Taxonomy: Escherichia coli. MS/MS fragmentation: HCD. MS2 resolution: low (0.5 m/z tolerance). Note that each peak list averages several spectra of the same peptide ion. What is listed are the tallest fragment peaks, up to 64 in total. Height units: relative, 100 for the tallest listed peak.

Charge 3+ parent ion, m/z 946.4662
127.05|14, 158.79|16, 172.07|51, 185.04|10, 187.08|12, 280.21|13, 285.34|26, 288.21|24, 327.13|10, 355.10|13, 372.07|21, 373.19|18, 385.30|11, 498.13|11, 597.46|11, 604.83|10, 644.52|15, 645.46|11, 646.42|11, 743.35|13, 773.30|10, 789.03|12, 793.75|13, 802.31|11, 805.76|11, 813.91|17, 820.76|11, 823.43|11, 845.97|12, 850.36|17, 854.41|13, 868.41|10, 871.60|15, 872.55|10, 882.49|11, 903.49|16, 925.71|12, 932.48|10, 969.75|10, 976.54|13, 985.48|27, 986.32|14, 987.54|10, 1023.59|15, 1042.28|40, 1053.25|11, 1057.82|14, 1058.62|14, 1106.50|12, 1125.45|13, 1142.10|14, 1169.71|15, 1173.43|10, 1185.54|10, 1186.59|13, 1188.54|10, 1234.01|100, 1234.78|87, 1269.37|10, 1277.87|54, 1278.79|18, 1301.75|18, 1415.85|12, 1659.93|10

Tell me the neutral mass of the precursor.
The calculation (m/z − 1.00728) × 3 returns 2836.377 Da.

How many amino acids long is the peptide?
A total of 25 residues.

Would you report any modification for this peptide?
No, none to report.

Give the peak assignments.
644.52 y(5) | 871.60 y(7) | 1057.82 y(9) | 1186.59 y(10) | 1301.75 y(11) | 985.48 y(16)^2+ | 1106.50 y(18)^2+ | 1185.54 y(20)^2+ | 1234.01 y(21)^2+ | 172.07 b(2) | 372.07 b(4) | 1169.71 y(10)-NH3 | 285.34 b(3) or y(2)-H2O | 872.55 y(7) 13C

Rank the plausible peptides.
GNISPSAELFYEDLDEADNIEVIRK
Conf.: almost certain, 99%

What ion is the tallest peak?
m/z 1234.01 is y(21)^2+: the last 21 residues (PSAELFYEDLDEADNIEVIRK), charge 2+.